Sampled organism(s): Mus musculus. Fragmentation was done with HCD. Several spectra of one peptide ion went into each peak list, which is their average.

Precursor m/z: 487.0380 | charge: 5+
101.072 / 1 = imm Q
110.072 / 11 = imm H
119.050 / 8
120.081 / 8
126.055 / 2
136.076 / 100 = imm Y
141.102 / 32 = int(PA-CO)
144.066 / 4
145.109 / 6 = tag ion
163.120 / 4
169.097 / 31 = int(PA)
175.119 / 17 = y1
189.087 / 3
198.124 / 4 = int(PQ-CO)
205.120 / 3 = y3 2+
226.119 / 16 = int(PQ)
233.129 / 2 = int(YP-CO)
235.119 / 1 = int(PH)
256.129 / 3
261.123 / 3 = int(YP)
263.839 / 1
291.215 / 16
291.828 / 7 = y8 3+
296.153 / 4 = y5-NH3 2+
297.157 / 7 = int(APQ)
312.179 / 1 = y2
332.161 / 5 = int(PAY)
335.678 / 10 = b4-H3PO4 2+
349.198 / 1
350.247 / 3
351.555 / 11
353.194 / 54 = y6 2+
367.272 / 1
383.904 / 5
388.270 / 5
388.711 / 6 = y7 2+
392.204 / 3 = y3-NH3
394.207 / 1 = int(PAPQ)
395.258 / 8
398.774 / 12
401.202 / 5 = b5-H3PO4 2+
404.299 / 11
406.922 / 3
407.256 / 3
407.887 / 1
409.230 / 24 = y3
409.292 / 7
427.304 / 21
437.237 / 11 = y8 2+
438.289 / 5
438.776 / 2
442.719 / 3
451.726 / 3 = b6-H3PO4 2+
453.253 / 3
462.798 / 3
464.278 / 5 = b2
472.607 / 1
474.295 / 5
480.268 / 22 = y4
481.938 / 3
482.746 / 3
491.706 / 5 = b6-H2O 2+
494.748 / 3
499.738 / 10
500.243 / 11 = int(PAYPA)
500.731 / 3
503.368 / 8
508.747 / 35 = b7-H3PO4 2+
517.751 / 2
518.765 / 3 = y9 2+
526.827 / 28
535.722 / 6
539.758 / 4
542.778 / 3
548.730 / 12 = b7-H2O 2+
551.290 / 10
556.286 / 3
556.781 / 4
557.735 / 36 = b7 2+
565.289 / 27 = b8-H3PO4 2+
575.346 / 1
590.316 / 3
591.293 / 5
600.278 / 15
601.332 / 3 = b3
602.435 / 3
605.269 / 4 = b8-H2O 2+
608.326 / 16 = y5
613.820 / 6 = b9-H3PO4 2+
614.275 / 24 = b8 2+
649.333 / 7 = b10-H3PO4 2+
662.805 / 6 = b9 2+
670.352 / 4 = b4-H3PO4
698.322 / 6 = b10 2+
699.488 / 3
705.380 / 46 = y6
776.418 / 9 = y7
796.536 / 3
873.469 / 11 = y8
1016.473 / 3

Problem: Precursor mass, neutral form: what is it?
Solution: Result 2430.154 Da; calc: (m/z − 1.00728) × 5.

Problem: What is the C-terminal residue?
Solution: R (arginine).

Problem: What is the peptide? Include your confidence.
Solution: [+144.1021]-YRHS[+79.9663]MTNLPAYPAPQAPHR (almost certain)

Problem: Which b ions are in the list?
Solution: b2, b3, b7, b8, b9 and b10.

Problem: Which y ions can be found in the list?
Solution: y1, y2, y3, y4, y5, y6, y7, y8 and y9.

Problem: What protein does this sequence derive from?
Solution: Probable E3 ubiquitin-protein ligase DTX2 (Dtx2, Q8R3P2), residues 214 to 232.

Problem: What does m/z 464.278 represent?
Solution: The peak at m/z 464.278 is the ion b2, which here means the first 2 residues (YR), charge 1+.